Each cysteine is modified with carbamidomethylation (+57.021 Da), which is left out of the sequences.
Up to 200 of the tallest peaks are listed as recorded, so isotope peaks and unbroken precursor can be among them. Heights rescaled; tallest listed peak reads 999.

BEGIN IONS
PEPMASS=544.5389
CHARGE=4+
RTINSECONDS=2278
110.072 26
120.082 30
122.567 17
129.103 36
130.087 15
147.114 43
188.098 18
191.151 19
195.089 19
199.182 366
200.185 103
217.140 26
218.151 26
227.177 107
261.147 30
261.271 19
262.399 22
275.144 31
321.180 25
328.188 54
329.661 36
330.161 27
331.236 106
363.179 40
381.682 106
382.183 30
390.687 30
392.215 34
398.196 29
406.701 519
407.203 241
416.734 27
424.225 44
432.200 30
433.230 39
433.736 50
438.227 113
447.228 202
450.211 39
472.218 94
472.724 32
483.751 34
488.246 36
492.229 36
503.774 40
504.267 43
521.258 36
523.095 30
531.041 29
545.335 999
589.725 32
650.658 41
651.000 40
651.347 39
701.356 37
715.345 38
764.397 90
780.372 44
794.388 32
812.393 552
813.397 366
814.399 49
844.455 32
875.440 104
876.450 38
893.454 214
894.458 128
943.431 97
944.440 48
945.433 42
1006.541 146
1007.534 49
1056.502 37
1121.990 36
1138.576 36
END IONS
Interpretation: LLPAGHSVSGSLLMPGHEASSK
Match confidence: 99%
Also possible: none
Molecular formula: C94H155N27O30S | Theoretical neutral mass: 2174.1154 Da | Mass error: +5.1 ppm | Explained intensity: 50% | Protein match: Neugrin (NGRN, Q9NPE2) | Residues: 162-183 | Taxon: Homo sapiens | Precursor neutral mass: 2174.126 Da
Interpreted peaks: 110.072 imm. H, 129.103 y1-18, 130.087 y1-17, 147.114 y1, 188.098 y4-17^2, 195.089 internal GH, 199.182 a2, 200.185 a2 iso1, 227.177 b2, 321.180 y3, 329.661 y6^2, 330.161 y6^2 iso1, 363.179 internal PAGH, 392.215 y4, 406.701 y8^2, 407.203 y8^2 iso1, 450.211 internal PAGHS, 472.218 y9^2, 472.724 y9^2 iso1, 503.774 b11^2, 521.258 y5, 715.345 y7, 794.388 y8-18, 812.393 y8, 813.397 y8 iso1, 814.399 y8 iso2, 844.455 b9-18, 943.431 y9, 944.440 y9 iso1, 1006.541 b11, 1056.502 y10

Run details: Organism: Homo sapiens. Peptides were produced with trypsin as the protease. Method used for fragmentation: HCD.